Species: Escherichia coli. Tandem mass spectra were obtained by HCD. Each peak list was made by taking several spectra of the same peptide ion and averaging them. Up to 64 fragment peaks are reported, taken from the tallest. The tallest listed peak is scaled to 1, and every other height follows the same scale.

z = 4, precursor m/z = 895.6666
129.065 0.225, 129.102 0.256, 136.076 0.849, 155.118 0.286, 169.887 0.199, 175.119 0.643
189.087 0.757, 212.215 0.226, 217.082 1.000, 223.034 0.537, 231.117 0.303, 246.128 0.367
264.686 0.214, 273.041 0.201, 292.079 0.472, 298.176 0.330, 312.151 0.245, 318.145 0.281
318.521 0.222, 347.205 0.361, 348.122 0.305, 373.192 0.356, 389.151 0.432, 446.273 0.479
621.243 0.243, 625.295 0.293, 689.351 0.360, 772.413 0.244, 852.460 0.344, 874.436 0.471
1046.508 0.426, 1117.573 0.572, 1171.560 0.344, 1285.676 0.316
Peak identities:
175.119 → y1
347.205 → y3
446.273 → y4
689.351 → y6
874.436 → y8
1046.508 → y10
1117.573 → y11
217.082 → b2
348.122 → b3
621.243 → b5
189.087 → a2
129.065 → int(AG)
292.079 → int(MC[+57.0215])
373.192 → int(C[+57.0215]LV)
389.151 → int(EQM)
Potential peptides:
1. SEMC[+57.0215]LVM[+15.9949]EQMGLVVEAHHHEVATAGQNEVATR	0.45
2. SEMC[+57.0215]LVMEQM[+15.9949]GLVVEAHHHEVATAGQNEVATR	0.40
Too few site-determining ions to place the modification firmly.
From protein: Glutamine synthetase (glnA, P0A9C5); Residues: 194-225; Species: Escherichia coli